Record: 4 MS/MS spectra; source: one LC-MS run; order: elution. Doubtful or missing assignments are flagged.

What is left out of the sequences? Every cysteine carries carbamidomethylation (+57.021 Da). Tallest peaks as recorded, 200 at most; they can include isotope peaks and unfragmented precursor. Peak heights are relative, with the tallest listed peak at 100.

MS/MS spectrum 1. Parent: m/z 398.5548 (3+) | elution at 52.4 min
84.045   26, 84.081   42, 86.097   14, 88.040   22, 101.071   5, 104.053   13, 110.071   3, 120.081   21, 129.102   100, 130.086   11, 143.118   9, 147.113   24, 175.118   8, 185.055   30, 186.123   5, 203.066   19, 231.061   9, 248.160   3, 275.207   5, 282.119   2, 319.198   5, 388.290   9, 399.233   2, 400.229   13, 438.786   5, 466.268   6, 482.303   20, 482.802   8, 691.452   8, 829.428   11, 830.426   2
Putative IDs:
1. DDSGKGFVLKK: confident, 99%
Monoisotopic mass: 1192.6452 Da | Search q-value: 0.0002 | Residues the ladder does not order: G4-K5, G6-V8
Labelled peaks:
y1	147.113
y2	275.207
y3	388.290
y6	691.452
y8^2+	438.786
y9^2+	482.303
b2	231.061
y1-18	129.102
y1-17	130.086
a1	88.040
a2	203.066
Imm-K-17	84.081
Imm-L/I	86.097
Imm-F	120.081
y9^2+ iso1	482.802

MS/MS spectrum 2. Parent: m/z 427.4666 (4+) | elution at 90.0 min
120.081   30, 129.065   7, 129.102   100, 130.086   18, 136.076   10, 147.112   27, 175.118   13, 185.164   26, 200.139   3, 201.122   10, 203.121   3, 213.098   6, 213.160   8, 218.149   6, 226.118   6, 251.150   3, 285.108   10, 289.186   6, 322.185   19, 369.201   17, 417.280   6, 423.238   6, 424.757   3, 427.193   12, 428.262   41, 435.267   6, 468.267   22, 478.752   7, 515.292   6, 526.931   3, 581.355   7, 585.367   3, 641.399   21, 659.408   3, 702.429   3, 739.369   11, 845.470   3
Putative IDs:
1. GAMDKMVEGEEIKAAK: fairly confident, 90%
Monoisotopic mass: 1705.8379 Da | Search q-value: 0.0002 | Residues the ladder does not order: G1-A2, M3-E8, G9-E10, E11-I12
Labelled peaks:
y1	147.112
y2	218.149
y3	289.186
y4	417.280
y6	659.408
y8	845.470
y8^2+	423.238
y14^3+	526.931
b2	129.065
y1-18	129.102
y1-17	130.086
y2-18	200.139
y2-17	201.122
y6-18	641.399
y9-18^2+	478.752

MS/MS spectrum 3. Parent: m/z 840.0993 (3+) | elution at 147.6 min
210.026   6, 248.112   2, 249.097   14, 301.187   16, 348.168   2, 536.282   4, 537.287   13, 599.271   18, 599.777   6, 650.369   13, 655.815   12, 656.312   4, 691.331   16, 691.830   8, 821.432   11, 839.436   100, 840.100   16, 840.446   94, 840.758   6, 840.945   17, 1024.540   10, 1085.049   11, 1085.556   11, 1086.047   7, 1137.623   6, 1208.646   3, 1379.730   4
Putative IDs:
1. VRNNEFDHANLALGIEEAHALGK: tentative, 60%
Labelled peaks:
y10	1024.540
y11	1137.623
b10^2+	599.271
b11^2+	655.815
b12^2+	691.331
precursor^3+	840.100
b10^2+ iso1	599.777
b11^2+ iso1	656.312
b12^2+ iso1	691.830

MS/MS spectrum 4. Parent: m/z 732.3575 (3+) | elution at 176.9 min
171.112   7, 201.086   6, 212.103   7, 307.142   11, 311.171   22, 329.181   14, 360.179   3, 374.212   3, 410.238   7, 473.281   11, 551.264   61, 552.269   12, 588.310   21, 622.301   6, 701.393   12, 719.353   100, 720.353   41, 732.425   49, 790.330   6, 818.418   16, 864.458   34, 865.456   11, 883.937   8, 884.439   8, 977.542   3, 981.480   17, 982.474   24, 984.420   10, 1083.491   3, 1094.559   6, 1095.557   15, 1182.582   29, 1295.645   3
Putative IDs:
1. EAVEATGADASVIYVPAPFCK: fairly confident, 90%
Monoisotopic mass: 2194.0616 Da | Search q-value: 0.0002 | Residues the ladder does not order: E1-A2, V3-E4, A5-V12, P18-F19, C20-K21
Labelled peaks:
y2	307.142
y4	551.264
y5	622.301
y6	719.353
y6^2+	360.179
y7	818.418
y8	981.480
y9	1094.559
y17^2+	883.937
b2	201.086
b11-18	984.420
b12-18	1083.491
internal AV	171.112
y4 iso1	552.269
y6 iso1	720.353
y17^2+ iso1	884.439

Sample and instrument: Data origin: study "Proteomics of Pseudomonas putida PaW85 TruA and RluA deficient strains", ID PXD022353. Source species: Pseudomonas putida KT2440. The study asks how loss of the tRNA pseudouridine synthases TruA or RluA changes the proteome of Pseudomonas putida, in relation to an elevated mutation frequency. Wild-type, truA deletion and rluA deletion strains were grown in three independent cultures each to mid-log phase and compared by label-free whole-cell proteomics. Recorded for this sample: strain: PaW85 (KT2440 isogenic); material: whole cells; genotype: wild type; medium: M9 glucose + casamino acids; time: mid-log phase. Digestion of the proteins employed trypsin. Note that the instrument was LTQ Orbitrap XL.